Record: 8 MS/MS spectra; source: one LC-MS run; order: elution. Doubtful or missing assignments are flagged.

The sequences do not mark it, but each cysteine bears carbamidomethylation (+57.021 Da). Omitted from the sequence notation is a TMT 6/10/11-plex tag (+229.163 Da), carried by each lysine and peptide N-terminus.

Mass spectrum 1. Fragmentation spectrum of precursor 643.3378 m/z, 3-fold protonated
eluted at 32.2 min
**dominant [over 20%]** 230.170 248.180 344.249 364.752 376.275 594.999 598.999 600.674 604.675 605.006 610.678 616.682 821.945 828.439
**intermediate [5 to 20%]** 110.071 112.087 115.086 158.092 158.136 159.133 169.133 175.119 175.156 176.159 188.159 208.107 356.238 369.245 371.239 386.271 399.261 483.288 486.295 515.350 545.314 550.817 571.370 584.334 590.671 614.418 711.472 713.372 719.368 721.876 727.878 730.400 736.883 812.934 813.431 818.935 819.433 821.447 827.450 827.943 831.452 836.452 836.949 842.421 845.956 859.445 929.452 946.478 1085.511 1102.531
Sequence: RNTEESSS(ph)PVRK, probability 0.95
Elemental formula: C71[13C]8H137N22[15N]2O29P
Intensity explained: 44%
Bonds covered: 6 of 11
Source protein: Zinc finger CCCH domain-containing protein 13 (ZC3H13, Q5T200)
Taxon: Homo sapiens
Fragment ions:
imm(R-NH3)	112.087
whole tag	230.170
y4-NH3^2	356.238
y4^2	364.752
y1	376.275
b1	386.271
y5-H3PO4^2	399.261
b2-NH3	483.288
y7-H3PO4^2	486.295
y2-NH3	515.350
y8-H3PO4^2	550.817
b3-NH3	584.334
prec-H3PO4^3	610.678
y3-NH3	614.418
y4-NH3	711.472
b4-NH3	713.372
b11-H3PO4^2	727.878
b4	730.400
a5	831.452
b5-NH3	842.421
b5	859.445
b6-NH3	929.452
b6	946.478
b8-H3PO4	1102.531

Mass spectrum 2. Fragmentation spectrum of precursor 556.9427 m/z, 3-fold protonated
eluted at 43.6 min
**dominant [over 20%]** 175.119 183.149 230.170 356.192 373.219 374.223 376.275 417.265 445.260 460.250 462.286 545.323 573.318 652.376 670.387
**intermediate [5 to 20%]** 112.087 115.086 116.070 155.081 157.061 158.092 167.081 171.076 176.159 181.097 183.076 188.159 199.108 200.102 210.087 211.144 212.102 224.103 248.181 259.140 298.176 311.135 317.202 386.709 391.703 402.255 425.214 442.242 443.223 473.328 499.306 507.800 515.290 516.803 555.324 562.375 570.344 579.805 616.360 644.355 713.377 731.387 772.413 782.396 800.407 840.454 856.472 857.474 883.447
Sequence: SGAQASST(ph)PLSPTR, probability 0.80; else SGAQASS(ph)TPLSPTR, probability 0.15
Source protein: Prelamin-A/C (LMNA, P02545)
Taxon: Homo sapiens
Fragment ions (first sequence):
imm(R-NH3)	112.087
y1-NH3	158.092
y1	175.119
int(PT-H2O)	181.097
int(PL-CO)	183.149
int(PT)	199.108
int(AQ)	200.102
int(PL)	211.144
whole tag	230.170
y2-NH3	259.140
int(PLS)	298.176
b1	317.202
y3-NH3	356.192
y3	373.219
b2	374.223
a3	417.265
y4-H2O	442.242
y4-NH3	443.223
b3	445.260
y4	460.250
a4	545.323
y5-H2O	555.324
b4	573.318
a5	616.360
b5	644.355
y6-H2O	652.376
y6	670.387
b6-H2O	713.377
b6	731.387
b7-H2O	800.407
y8-H3PO4	840.454

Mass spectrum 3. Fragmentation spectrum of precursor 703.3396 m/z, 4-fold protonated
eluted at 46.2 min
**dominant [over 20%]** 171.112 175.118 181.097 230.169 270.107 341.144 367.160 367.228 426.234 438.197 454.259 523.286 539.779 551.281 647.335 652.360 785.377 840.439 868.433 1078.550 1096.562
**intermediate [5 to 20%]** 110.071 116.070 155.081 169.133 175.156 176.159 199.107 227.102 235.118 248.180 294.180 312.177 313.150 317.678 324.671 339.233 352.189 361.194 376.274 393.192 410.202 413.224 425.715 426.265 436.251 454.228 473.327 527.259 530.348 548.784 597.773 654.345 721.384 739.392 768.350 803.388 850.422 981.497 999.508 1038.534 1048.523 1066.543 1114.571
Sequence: HSPTSEPTPPGDALPPVSS(ph)PHTHR, probability 0.85; else HSPTSEPTPPGDALPPVS(ph)SPHTHR, probability 0.15
Elemental formula: C116[13C]4H186N34[15N]O41P
Intensity explained: 67%
Bonds covered: 11 of 23
Source protein: Epidermal growth factor receptor kinase substrate 8-like protein 2 (EPS8L2, Q9H6S3)
Taxon: Homo sapiens
Fragment ions (first sequence):
imm(H)	110.071
y1	175.118
whole tag	230.169
int(PGD)	270.107
int(PPV)	294.180
y2	312.177
b4-H2O^2	317.678
a1	339.233
int(PGDA)	341.144
b5-H2O^2	361.194
int(PPGD)	367.160
b1	367.228
y3	413.224
b6-H2O^2	425.715
a2	426.265
b2-H2O	436.251
int(PPGDA)	438.197
int(PGDAL)	454.228
b2	454.259
y10-H3PO4^2	548.784
int(PPGDAL)	551.281
y10^2	597.773
y5	647.335
b4	652.360
b5-H2O	721.384
b5	739.392
y7-H3PO4	803.388
a6	840.439
b6-H2O	850.422
b6	868.433
y9-H3PO4	999.508
a8	1038.534
b8-H2O	1048.523
b8	1066.543
y10-H3PO4	1096.562

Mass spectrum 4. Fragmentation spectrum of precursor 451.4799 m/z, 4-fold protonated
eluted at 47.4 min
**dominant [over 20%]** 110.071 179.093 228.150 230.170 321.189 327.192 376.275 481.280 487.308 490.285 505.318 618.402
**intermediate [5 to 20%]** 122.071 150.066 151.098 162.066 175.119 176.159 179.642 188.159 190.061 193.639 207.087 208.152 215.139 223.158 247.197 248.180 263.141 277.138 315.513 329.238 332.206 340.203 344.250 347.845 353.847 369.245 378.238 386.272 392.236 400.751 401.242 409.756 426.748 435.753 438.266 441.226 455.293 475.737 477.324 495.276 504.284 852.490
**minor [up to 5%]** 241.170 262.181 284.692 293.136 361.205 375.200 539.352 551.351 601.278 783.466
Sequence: RS(ph)LTNS(ph)HLEK, probability 0.95
Elemental formula: C65[13C]8H127N19[15N]2O27P2
Intensity explained: 52%
Bonds covered: 7 of 9
Source protein: Sodium-coupled neutral amino acid symporter 1 (SLC38A1, Q9H2H9)
Taxon: Homo sapiens
Fragment ions:
imm(H)	110.071
b1^2	193.639
int(LT)	215.139
b2-H3PO4^2	228.150
whole tag	230.170
b2^2	277.138
b3-H3PO4^2	284.692
b4-H2O^2	375.200
y1	376.275
y4^2	378.238
b1	386.272
b5-H3PO4^2	392.236
b5^2	441.226
b2-H3PO4	455.293
b6-H3PO4^2	475.737
y2-H2O	487.308
y2	505.318
y3	618.402
b5-H3PO4	783.466

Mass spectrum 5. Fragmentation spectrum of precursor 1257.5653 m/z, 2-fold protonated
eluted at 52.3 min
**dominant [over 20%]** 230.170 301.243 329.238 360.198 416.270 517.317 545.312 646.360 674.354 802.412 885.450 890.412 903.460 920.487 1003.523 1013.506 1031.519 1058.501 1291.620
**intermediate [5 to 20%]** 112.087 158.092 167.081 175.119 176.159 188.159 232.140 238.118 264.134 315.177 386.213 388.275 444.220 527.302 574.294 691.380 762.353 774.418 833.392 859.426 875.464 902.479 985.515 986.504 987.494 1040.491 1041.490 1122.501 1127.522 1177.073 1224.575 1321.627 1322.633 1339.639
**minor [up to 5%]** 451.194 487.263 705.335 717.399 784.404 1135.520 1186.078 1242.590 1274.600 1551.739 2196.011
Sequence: VSEEQTQPPS(ph)PAGAGM(ox)STAMGR, probability 0.55; else VSEEQTQPPS(ph)PAGAGMSTAM(ox)GR, probability 0.35
Source protein: Gamma-interferon-inducible protein 16 (IFI16, Q16666)
Taxon: Homo sapiens
Fragment ions (first sequence):
imm(R-NH3)	112.087
y1-NH3	158.092
y1	175.119
whole tag	230.170
y2	232.140
a1	301.243
b1	329.238
a2	388.275
b2	416.270
a3	517.317
b3-H2O	527.302
b3	545.312
a4	646.360
b4	674.354
y7-CH4SO	705.335
y8-CH4SO	762.353
a5	774.418
b5-H2O	784.404
b5	802.412
y9-CH4SO	833.392
a6	875.464
b6-H2O	885.450
y10-CH4SO	890.412
b6	903.460
a7	1003.523
b7-H2O	1013.506
b7	1031.519
y12-CH4SO	1058.501
y12	1122.501

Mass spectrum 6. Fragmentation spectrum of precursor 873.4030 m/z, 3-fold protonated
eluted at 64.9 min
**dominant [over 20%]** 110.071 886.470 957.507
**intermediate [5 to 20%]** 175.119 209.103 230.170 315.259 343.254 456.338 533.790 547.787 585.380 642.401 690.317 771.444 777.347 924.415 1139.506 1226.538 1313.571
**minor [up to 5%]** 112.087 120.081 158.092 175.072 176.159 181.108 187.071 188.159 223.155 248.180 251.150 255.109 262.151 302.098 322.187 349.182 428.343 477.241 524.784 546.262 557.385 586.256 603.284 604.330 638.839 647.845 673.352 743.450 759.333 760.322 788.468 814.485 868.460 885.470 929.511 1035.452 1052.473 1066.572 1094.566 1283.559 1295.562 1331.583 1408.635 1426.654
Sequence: LLEGEDAHLSSSQFSSGS(ph)QSSR, probability 0.90; else LLEGEDAHLSSSQFSS(ph)GSQSSR, probability 0.05
Elemental formula: C102[13C]4H170N30[15N]O44P
Intensity explained: 92%
Bonds covered: 14 of 21
Source protein: Keratin, type I cytoskeletal 14 (KRT14, P02533)
Taxon: Homo sapiens
Fragment ions (first sequence):
imm(H)	110.071
imm(R-NH3)	112.087
imm(F)	120.081
y1-NH3	158.092
int(SS)	175.072
y1	175.119
int(AH-CO)	181.108
int(EG)	187.071
int(AH)	209.103
int(HL-CO)	223.155
whole tag	230.170
int(HL)	251.150
y2	262.151
int(GED)	302.098
a1	315.259
int(AHL)	322.187
b1	343.254
y3	349.182
a2	428.343
b2	456.338
y4	477.241
y5-H3PO4	546.262
b8^2	547.787
a3	557.385
b3	585.380
y6-H3PO4	603.284
b9^2	604.330
b10-H2O^2	638.839
b4	642.401
b10^2	647.845
y7-H3PO4	690.317
a5	743.450
b5	771.444
y8-H3PO4	777.347
b6-H2O	868.460
b6	886.470
y9-H3PO4	924.415
a7	929.511
b7	957.507
y10-H3PO4	1052.473
a8	1066.572
b8	1094.566
y11-H3PO4	1139.506
y12-H3PO4	1226.538
y13-H3PO4	1313.571
y14-H3PO4	1426.654

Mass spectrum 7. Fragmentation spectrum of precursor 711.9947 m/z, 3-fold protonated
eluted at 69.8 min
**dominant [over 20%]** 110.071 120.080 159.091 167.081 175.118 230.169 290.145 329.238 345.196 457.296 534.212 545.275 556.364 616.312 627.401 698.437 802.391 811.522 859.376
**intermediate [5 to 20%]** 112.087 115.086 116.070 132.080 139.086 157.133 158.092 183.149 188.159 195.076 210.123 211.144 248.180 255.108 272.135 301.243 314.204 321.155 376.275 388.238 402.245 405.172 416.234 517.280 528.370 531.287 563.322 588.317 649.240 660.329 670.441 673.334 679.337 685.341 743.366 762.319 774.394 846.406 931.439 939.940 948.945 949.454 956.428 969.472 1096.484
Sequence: DAEAWFTSRT(ph)EELNR, probability 0.80; else DAEAWFTS(ph)RTEELNR, probability 0.05
Source protein: Keratin, type I cytoskeletal 19 (KRT19, P08727)
Taxon: Homo sapiens
Fragment ions (first sequence):
imm(R-NH3)	112.087
imm(F)	120.080
y1-NH3	158.092
imm(W)	159.091
y1	175.118
whole tag	230.169
y2-NH3	272.135
b1	345.196
a2	388.238
y3	402.245
b2	416.234
a3	517.280
y4	531.287
b3	545.275
a4	588.317
b4	616.312
y5	660.329
prec-H3PO4^3	679.337
y6-H3PO4	743.366
a5	774.394
b5	802.391
y14-H3PO4^2	846.406
b6	949.454

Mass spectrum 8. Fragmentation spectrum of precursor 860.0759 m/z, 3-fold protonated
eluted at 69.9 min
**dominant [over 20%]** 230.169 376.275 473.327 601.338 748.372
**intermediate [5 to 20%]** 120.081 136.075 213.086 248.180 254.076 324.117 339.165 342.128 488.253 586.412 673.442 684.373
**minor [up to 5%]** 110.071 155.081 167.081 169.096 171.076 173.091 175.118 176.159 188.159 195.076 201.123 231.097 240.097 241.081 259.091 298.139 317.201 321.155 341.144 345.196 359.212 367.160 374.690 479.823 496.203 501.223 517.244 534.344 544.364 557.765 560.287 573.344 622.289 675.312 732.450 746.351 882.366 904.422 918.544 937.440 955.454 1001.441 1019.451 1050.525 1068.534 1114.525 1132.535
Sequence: EELM(ox)SS(ph)DLEETAGSTSIPK, probability 0.65; else EELM(ox)S(ph)SDLEETAGSTSIPK, probability 0.35
Source protein: Nucleolar protein 56 (NOP56, O00567)
Taxon: Homo sapiens
Fragment ions (first sequence):
int(TA-H2O)	155.081
int(TA)	173.091
int(SI)	201.123
int(ET-H2O)	213.086
whole tag	230.169
int(ET)	231.097
int(EE-H2O)	241.081
int(EE)	259.091
b1	359.212
y1	376.275
y2	473.327
b2	488.253
a3	573.344
y3	586.412
b3	601.338
y4	673.442
b4-CH4SO	684.373
b4	748.372
b6-H3PO4	904.422
y7	918.544
b7-H3PO4	1019.451
b8-H3PO4	1132.535

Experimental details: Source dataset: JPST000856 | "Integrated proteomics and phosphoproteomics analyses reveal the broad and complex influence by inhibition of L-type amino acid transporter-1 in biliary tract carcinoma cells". The sample was taken from Homo sapiens. The sample: strain: KKU-213; material: biliary tract cancer cells; extract: IMAC phosphopeptide enrichment. The digesting enzyme was trypsin. The instrument used was Q Exactive.